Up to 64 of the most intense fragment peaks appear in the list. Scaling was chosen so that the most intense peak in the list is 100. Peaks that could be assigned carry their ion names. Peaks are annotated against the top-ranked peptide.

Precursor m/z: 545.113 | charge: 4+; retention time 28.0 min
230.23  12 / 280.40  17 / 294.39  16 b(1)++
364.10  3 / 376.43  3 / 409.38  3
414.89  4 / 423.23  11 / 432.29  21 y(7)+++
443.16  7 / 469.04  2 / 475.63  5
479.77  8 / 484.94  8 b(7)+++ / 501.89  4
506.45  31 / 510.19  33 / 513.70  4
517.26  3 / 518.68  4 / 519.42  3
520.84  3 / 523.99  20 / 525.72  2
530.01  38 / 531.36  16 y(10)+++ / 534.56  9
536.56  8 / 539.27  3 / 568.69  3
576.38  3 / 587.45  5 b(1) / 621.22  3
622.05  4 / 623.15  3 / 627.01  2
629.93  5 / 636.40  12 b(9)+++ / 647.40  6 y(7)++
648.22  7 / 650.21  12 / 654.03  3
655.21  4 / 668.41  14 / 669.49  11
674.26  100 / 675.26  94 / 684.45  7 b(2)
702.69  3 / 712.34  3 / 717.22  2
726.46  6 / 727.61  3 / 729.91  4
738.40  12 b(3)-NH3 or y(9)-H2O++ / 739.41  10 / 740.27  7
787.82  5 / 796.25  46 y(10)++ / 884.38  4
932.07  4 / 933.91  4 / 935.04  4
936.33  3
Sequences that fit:
1. [TMT6plex]-K[TMT6plex]PAEK[TMT6plex]PLPK[TMT6plex]PR (99%)
Modifications: a TMT 6/10/11-plex tag on the N-terminus, a TMT 6/10/11-plex tag on K1, a TMT 6/10/11-plex tag on K5 and a TMT 6/10/11-plex tag on K9; Calculated monoisotopic mass: 2176.4231 Da; Intensity explained: 21%; Cleavages seen: 5 of 10; Protein: Hepatoma-derived growth factor-related protein 2 (HDGFL2, Q7Z4V5); Species: Homo sapiens; Neutral mass: 2176.423 Da; Residues whose order the peaks leave open: A3-E4, K5-L7, P8-K9, P10-R11

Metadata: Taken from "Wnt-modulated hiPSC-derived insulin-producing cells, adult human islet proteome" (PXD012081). This one is from Homo sapiens. Recorded for this sample: run type: fraction series; material: hiPSC-derived pancreatic endocrine cells and adult pancreatic islets (mixed in TMT pool); extract: basic pH reversed-phase peptide fraction. The digest was prepared with trypsin. The fragmentation method was CID, and the measurements were made on Orbitrap Fusion. Fragments were measured at unit resolution, so match them within 0.5 m/z.